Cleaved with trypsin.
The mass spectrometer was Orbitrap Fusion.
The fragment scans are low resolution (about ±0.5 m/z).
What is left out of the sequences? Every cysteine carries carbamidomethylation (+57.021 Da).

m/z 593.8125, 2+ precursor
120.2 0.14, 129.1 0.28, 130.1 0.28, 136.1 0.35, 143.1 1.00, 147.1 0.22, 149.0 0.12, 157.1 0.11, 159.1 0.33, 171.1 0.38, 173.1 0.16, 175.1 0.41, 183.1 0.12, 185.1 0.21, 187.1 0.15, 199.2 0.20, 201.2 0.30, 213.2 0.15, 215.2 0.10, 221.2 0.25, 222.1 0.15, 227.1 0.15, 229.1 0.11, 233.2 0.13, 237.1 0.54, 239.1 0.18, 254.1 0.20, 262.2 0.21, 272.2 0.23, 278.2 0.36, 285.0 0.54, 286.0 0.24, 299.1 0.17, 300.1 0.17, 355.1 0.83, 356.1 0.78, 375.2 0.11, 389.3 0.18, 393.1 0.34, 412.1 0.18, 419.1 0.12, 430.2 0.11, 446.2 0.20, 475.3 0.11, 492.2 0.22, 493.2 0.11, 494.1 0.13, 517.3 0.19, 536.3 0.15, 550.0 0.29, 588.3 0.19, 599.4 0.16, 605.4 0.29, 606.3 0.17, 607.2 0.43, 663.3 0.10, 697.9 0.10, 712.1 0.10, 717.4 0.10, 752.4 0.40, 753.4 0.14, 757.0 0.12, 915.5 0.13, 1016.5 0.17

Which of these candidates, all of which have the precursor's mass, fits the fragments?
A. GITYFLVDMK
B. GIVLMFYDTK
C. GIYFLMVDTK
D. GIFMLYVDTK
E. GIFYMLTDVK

A
Count of matched b and y ions: 10 for A, 3 for B, 3 for C, 3 for D and 3 for E.

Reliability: very strong
Fragment assignments: 120.2 = imm F, 129.1 = y1-H2O, 136.1 = imm Y, 143.1 = a2, 147.1 = y1, 171.1 = b2, 254.1 = b3-H2O, 272.2 = b3, 278.2 = y2, 375.2 = y3-H2O, 393.1 = y3, 492.2 = y4, 588.3 = y5-NH3, 605.4 = y5, 752.4 = y6, 753.4 = y6 M+1, 915.5 = y7, 1016.5 = y8